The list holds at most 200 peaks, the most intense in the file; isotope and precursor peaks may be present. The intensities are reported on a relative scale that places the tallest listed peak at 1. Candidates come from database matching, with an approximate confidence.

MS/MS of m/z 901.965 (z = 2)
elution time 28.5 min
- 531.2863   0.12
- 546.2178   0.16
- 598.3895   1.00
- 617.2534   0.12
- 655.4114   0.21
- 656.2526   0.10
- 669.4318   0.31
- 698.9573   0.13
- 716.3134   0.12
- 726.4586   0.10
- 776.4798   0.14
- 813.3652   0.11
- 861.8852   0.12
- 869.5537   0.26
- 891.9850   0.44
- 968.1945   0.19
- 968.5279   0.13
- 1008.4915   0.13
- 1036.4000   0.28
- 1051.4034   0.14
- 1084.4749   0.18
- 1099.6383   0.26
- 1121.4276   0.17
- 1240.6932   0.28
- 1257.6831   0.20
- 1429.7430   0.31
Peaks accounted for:
598.3895,y5
669.4318,y6 +A
869.5537,y8 +SI
1099.6383,y10 +TE
1257.6831,y12 +AS
1429.7430,y14 +GD
546.2178,b6
617.2534,b7 +A
1240.6932,y12-17
Shortlist:
#1 [+57.0215]-ASASGDASTESIAPLQLK (35%)

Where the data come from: Organism(s): Arabidopsis thaliana. Digestion of the proteins employed trypsin. Acquired on Q Exactive.